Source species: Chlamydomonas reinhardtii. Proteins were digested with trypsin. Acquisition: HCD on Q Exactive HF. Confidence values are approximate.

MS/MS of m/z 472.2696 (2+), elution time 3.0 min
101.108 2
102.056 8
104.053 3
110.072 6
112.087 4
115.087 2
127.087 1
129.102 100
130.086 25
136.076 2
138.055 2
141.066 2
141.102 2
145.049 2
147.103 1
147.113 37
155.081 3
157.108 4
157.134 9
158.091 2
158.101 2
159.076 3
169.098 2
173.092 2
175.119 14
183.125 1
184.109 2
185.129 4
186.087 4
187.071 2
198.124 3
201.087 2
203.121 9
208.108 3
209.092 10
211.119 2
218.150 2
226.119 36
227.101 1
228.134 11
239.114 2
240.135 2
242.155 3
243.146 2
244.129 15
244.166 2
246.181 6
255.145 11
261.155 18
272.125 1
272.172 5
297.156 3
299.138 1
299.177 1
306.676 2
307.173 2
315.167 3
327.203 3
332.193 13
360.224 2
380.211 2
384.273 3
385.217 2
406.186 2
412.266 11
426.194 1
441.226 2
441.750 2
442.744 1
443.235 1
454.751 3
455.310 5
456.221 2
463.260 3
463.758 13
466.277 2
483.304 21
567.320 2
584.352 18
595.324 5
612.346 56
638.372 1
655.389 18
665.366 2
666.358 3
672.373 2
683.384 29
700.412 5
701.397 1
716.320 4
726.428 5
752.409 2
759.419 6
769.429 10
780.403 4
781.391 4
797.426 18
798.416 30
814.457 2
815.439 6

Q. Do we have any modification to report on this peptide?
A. No modification to report.

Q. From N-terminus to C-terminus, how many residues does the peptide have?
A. 9 residues in total.

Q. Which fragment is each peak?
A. immonium K at 101.108, immonium E at 102.056, immonium R-NH3 at 112.087, y(1)-H2O at 129.102, y(1)-NH3 at 130.086, y(1) at 147.113, internal AL-CO at 157.134, internal AN-CO at 158.091, internal AE-CO at 173.092, internal AL at 185.129, internal AN at 186.087, b(4)-NH3(2+) at 198.124, internal AE at 201.087, b(2)-NH3 at 211.119, b(5)(2+) at 242.155, y(2)-H2O at 243.146, y(2)-NH3 at 244.129, y(2) at 261.155, internal AEA at 272.125, b(6)(2+) at 306.676, y(3)-NH3 at 315.167, internal AALA at 327.203, y(3) at 332.193, a(4) at 384.273, y(8)-H2O(2+) at 385.217, b(4) at 412.266, a(5) at 455.310, precursor-H2O(2+) at 463.260, precursor-NH3(2+) at 463.758, b(5)-NH3 at 466.277, b(5) at 483.304, a(6) at 584.352, b(6)-NH3 at 595.324, b(6) at 612.346, a(7) at 655.389, b(7)-H2O at 665.366, b(7)-NH3 at 666.358, b(7) at 683.384, a(8) at 769.429, b(8)-NH3 at 780.403, b(8) at 797.426

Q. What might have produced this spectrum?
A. RAALAEANK (99%)

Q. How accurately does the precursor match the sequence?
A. Taking 472.2696 as the calculated m/z, the error equals 0.0 ppm.

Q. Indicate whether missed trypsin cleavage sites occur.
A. Missed cleavage count: 1; located after R1.

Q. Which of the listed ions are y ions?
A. y1, y2 and y3.